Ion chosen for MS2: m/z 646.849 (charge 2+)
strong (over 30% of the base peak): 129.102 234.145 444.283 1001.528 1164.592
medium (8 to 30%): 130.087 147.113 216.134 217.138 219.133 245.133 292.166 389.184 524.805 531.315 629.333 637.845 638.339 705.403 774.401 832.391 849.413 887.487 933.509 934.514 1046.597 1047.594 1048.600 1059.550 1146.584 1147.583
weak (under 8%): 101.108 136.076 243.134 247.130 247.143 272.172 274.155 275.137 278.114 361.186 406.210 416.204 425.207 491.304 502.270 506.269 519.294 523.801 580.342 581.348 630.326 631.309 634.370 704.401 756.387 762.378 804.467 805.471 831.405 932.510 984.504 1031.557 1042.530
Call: KYNLENSPLSK
Posterior probability: 0.99
Modifications: none
Formula: C57H93N15O19
Calculated mass: 1291.6772 Da
Identified fragments:
ion	m/z
a1	101.11
y1-H2O	129.10
y1-NH3	130.09
Y immonium	136.08
y1	147.11
y2-H2O	216.13
y2	234.15
internal-LE	243.13
b2-H2O	274.16
b2-NH3	275.14
internal-YN	278.11
b2	292.17
b3-NH3	389.18
b3	406.21
b7-H2O++	416.20
b7++	425.21
y4	444.28
b4-NH3	502.27
b4	519.29
y5	531.32
b5-H2O	630.33
b5-NH3	631.31
prec-H2O++	637.85
prec-NH3++	638.34
y7-H2O	756.39
b6	762.38
y7	774.40
b7-H2O	831.41
b7-NH3	832.39
b7	849.41
y8	887.49
y9-NH3	984.50
y9	1001.53
a9	1031.56
b9-NH3	1042.53
b9	1059.55
b10	1146.58
b10 M+1	1147.58
y10	1164.59

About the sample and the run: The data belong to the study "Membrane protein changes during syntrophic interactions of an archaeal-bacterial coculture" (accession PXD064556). The study's record names Nitratidesulfovibrio vulgaris str. Hildenborough and Methanococcus maripaludis S2. Conditions of this sample: treatment: monoculture; material: whole cells; medium: CCMA medium, anaerobic, 37 °C; time: stationary phase. enzyme=trypsin. Peptides were fragmented with HCD and the spectra were recorded on Orbitrap Exploris 480.